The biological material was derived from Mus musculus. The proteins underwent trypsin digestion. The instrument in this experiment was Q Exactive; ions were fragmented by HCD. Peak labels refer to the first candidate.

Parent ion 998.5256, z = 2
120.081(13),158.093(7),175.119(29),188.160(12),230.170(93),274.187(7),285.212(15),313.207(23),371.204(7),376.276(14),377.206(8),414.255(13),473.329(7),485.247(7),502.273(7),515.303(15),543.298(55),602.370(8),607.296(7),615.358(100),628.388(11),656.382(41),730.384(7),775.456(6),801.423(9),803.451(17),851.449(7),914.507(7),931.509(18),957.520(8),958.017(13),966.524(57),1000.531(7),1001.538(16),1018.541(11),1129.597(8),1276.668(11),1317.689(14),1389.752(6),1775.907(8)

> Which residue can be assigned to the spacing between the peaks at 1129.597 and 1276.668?
The step is 147.071; phenylalanine (F) has residue mass 147.068 and matches it.

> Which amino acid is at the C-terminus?
R (arginine).

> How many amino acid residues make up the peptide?
It has 15 residues.

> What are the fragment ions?
mz,ion
615.358,y5
230.170,cleaved tag
966.524,p-CH4SO^2
543.298,b3-CH4SO
656.382,b4-CH4SO
175.119,y1
931.509,b6-CH4SO
803.451,b5-CH4SO
1001.538,y9
1317.689,b10-CH4SO
414.255,b2-CH4SO
120.081,immonium F
1018.541,b7-CH4SO
1276.668,y11
801.423,y7
1129.597,y10
377.206,b1
274.187,y2
485.247,y4-NH3
371.204,y3-NH3
607.296,b3
502.273,y4
914.507,y8
730.384,y6
158.093,y1-NH3
1389.752,y12

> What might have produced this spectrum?
[TMT6plex]-M[Oxidation]TELFQSLADLNNVR (confidence 0.99)

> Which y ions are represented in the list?
y1, y2, y4, y5, y6, y7, y8, y9, y10, y11 and y12.

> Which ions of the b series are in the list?
b1 and b3.

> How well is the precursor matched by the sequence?
The expected m/z is 998.5222, making the error +3.4 ppm.

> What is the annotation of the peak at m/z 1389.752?
That peak, m/z 1389.752, is y12: the last 12 residues (LFQSLADLNNVR), charge 1+.